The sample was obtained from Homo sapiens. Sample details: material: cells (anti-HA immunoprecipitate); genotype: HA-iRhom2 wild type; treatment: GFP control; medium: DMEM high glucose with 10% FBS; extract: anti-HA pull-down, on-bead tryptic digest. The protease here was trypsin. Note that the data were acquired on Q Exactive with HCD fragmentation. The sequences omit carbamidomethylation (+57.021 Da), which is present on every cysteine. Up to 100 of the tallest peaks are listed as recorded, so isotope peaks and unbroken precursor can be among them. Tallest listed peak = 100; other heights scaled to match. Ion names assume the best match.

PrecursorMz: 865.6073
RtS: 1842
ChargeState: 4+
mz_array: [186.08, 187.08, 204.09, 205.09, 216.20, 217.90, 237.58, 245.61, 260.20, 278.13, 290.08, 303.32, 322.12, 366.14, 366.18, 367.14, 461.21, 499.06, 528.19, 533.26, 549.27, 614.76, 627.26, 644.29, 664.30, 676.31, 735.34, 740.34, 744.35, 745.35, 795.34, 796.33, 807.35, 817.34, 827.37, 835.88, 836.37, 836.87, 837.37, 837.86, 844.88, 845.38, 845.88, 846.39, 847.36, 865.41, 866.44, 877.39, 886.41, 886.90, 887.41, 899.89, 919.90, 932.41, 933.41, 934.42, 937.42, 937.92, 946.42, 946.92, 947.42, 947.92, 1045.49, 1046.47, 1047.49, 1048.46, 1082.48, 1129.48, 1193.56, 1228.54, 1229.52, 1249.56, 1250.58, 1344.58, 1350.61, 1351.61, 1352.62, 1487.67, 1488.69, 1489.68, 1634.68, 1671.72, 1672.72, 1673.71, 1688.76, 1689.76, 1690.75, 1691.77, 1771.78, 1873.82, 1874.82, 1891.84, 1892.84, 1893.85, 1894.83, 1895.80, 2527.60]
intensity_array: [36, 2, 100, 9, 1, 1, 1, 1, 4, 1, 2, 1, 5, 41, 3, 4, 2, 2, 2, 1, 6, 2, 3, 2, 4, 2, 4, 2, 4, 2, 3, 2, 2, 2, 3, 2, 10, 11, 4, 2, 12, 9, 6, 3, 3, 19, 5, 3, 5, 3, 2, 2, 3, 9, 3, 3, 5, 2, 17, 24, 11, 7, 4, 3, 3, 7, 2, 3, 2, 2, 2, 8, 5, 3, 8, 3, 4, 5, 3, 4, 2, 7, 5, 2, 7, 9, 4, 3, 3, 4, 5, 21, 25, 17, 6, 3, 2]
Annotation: 260.20 = y2+, 549.27 = y4+, 664.30 = y5+, 795.34 = y6+, 932.41 = y7+, 1045.49 = y8+, 1249.56 = y10+, 1350.61 = y11+, 1487.67 = y12+, 744.35 = y12++, 644.29 = b6+, 735.34 = y12-H2O++, 322.12 = b3-NH3+, 627.26 = b6-NH3+, 740.34 = b7-NH3+, 877.39 = b8-NH3+, 186.08 = HexNAc-H2O oxonium, 204.09 = HexNAc oxonium, 366.14 = HexHexNAc oxonium, 528.19 = Hex2HexNAc oxonium, 844.88 = Y0++, 946.42 = Y1++, 1688.76 = Y0+, 1891.84 = Y1+, 290.08 = int. CE, 187.08 = HexNAc-H2O oxonium iso1, 205.09 = HexNAc oxonium iso1, 367.14 = HexHexNAc oxonium iso1, 845.38 = Y0++ iso1, 845.88 = Y0++ iso2, 933.41 = y7+ iso1, 946.92 = Y1++ iso1, 947.42 = Y1++ iso2, 947.92 = Y1++ iso3, 1351.61 = y11+ iso1, 1352.62 = y11+ iso2, 1689.76 = Y0+ iso1, 1892.84 = Y1+ iso1, 1893.85 = Y1+ iso2
Potential peptides:
#1 SNHTGFLHMDCEIK carrying about 1769 Da of N-glycan of unsettled composition, taking the precursor as the M+2 isotope peak 90%